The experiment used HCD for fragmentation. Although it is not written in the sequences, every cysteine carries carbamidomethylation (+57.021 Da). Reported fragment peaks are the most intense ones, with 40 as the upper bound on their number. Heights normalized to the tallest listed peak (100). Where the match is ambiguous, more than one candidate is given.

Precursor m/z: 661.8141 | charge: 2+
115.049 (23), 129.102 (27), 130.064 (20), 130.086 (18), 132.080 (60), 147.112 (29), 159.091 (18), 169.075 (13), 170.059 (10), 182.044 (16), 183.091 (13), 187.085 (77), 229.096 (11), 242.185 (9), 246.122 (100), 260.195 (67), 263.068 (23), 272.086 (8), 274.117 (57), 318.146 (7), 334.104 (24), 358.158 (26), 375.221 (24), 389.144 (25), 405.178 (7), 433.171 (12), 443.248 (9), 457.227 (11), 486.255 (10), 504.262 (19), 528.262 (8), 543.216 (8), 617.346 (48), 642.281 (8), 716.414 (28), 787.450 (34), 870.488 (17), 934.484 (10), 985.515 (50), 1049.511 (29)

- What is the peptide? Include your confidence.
  SWDM(ox)AVLEDIK, 0.99

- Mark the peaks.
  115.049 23 n/a
129.102 27 y1-H2O
130.064 20 n/a
130.086 18 y1-NH3
132.080 60 n/a
147.112 29 y1
159.091 18 Imm-W
169.075 13 n/a
170.059 10 n/a
182.044 16 n/a
183.091 13 n/a
187.085 77 n/a
229.096 11 n/a
242.185 9 y2-H2O
246.122 100 a2
260.195 67 y2
263.068 23 int(DM(ox))
272.086 8 n/a
274.117 57 b2
318.146 7 int(M(ox)AV)
334.104 24 int(DM(ox)A)
358.158 26 int(LED)
375.221 24 y3
389.144 25 b3
405.178 7 n/a
433.171 12 int(DM(ox)AV)
443.248 9 n/a
457.227 11 int(VLED)
486.255 10 y4-H2O
504.262 19 y4
528.262 8 n/a
543.216 8 b5-CH4SO
617.346 48 y5
642.281 8 b6-CH4SO
716.414 28 y6
787.450 34 y7
870.488 17 y8-CH4SO
934.484 10 y8
985.515 50 y9-CH4SO
1049.511 29 y9

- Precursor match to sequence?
  We calculate m/z 661.8185, so the error is -6.6 ppm.